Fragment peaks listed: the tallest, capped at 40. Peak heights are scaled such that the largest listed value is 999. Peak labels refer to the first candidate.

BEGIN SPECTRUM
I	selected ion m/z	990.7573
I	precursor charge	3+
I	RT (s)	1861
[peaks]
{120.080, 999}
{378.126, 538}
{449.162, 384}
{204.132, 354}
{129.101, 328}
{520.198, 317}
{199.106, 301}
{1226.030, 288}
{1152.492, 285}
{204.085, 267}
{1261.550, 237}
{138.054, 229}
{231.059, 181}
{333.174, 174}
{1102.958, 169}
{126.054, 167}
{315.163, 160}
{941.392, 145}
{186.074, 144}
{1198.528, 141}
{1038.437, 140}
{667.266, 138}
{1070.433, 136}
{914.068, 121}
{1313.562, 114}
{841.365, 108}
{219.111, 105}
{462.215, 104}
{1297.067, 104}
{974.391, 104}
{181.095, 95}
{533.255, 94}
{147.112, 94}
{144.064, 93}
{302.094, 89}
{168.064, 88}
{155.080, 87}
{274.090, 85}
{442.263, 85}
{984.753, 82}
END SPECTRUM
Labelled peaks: 120.080: Imm-F; 129.101: y1-18; 147.112: y1; 204.132: y2; 219.111: internal-FA; 231.059: b2; 302.094: internal-ADD; 315.163: y3-18; 333.174: y3; 378.126: b3; 449.162: b4; 462.215: y4; 520.198: b5; 533.255: y5; 667.266: b6; 914.068: y23^3; 941.392: y8; 974.391: y16^2; 984.753: precursor-18^3; 1038.437: y17^2; 1070.433: y9; 1102.958: y18^2; 1152.492: y19^2; 1198.528: y10; 1226.030: y20^2; 1261.550: y21^2; 1297.067: y22^2; 1313.562: y11
Interpretation: DDFAAFVEKC(cam)C(cam)KADDKETC(cam)FAEEGK
Chance of being right: 99%
Not ruled out: none close
PTMs: carbamidomethylation on C10, carbamidomethylation on C11 and carbamidomethylation on C19; Formula: C125H188N32O46S3; Precursor error: -0.6 ppm; Explained intensity: 78%; Protein's organism: Homo sapiens

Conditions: The sample was taken from Homo sapiens. Recorded for this sample: material: urine; clinical group: healthy; extract: endogenous peptide fraction (ultrafiltrate); fraction: fraction 7-9; method: LC-MS/MS, Q Exactive. The data were collected using HCD fragmentation.